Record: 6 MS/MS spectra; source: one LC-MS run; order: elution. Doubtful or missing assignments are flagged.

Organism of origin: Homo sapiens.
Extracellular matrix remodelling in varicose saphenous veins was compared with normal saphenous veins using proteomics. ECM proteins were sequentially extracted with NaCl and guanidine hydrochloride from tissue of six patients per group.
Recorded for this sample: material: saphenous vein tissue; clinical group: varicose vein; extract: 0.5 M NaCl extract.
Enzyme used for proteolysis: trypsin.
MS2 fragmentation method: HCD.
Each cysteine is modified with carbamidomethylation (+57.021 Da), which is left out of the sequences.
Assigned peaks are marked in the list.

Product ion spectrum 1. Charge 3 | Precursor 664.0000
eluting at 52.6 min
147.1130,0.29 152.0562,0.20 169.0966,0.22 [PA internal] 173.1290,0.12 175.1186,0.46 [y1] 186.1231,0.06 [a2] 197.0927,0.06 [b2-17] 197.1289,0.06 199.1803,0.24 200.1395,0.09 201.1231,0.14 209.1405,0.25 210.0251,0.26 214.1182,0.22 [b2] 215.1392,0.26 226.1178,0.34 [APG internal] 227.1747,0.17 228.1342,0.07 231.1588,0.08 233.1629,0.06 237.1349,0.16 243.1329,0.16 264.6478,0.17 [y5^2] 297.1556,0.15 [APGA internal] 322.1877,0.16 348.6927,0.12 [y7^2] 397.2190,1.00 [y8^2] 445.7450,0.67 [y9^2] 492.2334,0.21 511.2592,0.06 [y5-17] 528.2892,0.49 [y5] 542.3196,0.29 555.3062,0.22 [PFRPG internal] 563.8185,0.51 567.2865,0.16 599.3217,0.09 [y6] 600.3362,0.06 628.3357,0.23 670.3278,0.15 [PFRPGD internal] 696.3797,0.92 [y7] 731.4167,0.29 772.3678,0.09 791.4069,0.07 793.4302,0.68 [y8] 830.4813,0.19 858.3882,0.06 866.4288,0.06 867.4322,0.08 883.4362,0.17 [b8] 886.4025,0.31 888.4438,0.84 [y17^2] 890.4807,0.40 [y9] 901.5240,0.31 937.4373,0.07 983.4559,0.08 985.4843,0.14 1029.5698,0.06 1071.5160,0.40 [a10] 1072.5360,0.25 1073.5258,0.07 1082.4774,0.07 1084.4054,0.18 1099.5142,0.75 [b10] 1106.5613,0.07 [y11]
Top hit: VNPFRPGDSEPPPAPGAQR selected as M+1 (prob. 0.90)
Measured neutral mass: 1988.978 Da (M+1 peak)

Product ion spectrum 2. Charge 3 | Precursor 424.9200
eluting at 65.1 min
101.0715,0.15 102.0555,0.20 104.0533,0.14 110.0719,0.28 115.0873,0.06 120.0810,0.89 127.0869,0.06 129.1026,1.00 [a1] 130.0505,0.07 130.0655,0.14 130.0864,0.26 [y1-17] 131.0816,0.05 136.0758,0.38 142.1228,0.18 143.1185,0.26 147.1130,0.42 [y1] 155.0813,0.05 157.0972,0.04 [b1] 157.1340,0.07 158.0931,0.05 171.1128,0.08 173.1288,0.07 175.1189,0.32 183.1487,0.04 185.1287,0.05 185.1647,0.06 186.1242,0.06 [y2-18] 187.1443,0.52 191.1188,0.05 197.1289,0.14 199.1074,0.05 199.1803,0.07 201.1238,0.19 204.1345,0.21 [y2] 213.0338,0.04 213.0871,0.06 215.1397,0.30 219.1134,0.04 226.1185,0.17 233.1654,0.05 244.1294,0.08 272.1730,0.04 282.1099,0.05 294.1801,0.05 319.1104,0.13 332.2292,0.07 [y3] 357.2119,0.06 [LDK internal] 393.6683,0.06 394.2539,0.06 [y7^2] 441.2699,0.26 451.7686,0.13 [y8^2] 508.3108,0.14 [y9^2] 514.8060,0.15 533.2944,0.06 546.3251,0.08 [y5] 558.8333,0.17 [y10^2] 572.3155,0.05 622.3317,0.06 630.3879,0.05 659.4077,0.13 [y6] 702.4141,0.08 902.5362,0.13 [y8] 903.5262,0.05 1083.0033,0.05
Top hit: [Carbamyl]-LTLDKLDVKGK (prob. 0.90)
Measured neutral mass: 1271.738 Da

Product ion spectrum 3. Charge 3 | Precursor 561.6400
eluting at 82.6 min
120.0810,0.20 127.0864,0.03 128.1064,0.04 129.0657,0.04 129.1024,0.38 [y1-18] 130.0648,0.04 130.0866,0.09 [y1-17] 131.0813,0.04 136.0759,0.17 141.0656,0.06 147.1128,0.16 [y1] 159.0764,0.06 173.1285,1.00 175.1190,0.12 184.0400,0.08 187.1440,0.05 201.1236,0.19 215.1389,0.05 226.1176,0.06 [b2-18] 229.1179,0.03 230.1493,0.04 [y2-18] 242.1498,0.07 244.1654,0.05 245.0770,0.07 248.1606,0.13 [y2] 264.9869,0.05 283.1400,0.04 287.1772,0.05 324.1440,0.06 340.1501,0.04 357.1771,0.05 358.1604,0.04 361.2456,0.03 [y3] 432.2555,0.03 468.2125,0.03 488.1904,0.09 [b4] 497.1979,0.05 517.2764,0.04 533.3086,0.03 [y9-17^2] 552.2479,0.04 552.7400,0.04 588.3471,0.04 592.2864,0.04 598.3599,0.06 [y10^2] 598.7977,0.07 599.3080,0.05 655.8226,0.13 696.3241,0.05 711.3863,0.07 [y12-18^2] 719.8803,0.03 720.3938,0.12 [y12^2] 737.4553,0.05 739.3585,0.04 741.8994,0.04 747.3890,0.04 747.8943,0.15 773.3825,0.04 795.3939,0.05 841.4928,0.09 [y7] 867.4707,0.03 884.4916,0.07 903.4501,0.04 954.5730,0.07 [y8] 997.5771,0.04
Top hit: [Carbamyl]-SLEDLQLTHNKITK (prob. 0.99)
Measured neutral mass: 1681.898 Da

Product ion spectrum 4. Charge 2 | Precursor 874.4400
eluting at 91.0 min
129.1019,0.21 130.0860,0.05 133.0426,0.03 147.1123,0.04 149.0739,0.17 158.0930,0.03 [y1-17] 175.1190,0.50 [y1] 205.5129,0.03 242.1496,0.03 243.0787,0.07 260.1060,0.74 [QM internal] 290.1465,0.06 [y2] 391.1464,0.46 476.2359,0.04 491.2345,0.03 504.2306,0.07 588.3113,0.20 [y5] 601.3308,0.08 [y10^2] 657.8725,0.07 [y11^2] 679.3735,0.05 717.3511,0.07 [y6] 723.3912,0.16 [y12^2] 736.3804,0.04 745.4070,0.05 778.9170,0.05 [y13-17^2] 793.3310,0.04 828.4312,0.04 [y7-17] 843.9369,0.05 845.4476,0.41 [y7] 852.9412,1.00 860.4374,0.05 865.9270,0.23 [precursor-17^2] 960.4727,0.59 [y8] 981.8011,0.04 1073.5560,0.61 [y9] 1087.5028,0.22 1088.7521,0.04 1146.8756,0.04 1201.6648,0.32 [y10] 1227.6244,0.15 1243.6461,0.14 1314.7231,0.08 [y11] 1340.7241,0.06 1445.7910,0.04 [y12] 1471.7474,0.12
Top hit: [Carbamyl]-MQMLKLDKENAIDR (prob. 0.45) or [Carbamyl]-MQMLKLDKENALDR (prob. 0.45)
Measured neutral mass: 1746.865 Da

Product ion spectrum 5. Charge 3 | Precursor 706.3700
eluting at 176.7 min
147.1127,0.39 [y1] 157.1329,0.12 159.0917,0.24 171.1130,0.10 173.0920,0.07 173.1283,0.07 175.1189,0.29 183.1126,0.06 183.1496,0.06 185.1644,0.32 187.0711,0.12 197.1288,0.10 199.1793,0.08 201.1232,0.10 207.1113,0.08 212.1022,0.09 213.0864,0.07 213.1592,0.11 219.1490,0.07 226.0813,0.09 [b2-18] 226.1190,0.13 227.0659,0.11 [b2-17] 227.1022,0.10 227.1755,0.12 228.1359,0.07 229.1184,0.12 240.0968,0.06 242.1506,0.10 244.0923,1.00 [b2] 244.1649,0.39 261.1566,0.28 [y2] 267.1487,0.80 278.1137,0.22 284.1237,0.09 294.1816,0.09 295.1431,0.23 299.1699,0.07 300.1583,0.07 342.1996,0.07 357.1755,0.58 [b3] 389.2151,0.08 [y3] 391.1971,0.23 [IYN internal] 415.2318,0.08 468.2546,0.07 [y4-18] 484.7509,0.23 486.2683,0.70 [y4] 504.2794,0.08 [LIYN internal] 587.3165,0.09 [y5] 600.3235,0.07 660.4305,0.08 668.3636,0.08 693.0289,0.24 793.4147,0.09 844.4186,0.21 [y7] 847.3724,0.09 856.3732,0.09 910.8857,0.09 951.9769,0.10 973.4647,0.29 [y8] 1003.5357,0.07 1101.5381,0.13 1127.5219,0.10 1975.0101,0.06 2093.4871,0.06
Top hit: DQLIYNLLK[Carbamyl]EEQTPQNK (prob. 0.85) or [Carbamyl]-DQLIYNLLKEEQTPQNK (prob. 0.10)
Measured neutral mass: 2116.088 Da

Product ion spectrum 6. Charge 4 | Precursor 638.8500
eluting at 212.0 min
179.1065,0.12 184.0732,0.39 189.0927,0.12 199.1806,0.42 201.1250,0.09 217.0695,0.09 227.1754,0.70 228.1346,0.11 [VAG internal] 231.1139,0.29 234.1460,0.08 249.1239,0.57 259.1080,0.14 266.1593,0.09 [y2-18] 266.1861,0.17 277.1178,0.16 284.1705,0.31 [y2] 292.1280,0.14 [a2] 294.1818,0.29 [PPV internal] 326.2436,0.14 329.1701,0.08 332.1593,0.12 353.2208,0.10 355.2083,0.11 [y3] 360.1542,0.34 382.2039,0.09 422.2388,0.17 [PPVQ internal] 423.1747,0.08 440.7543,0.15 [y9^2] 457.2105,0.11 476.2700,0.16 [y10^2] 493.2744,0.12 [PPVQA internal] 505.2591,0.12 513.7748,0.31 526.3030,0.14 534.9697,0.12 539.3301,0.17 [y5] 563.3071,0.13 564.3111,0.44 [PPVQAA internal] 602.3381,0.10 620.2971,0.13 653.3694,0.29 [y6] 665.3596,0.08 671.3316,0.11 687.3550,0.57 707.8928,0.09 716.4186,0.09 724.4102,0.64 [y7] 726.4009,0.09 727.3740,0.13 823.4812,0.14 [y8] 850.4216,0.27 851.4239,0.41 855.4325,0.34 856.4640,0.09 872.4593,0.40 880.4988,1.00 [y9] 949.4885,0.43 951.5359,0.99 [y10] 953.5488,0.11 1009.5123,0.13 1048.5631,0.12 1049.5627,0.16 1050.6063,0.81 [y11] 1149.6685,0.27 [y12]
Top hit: [Carbamyl]-EFTPPVQAAYQKVVAGVANALAHK (prob. 0.50) or EFTPPVQAAYQK[Carbamyl]VVAGVANALAHK (prob. 0.35)
Measured neutral mass: 2551.371 Da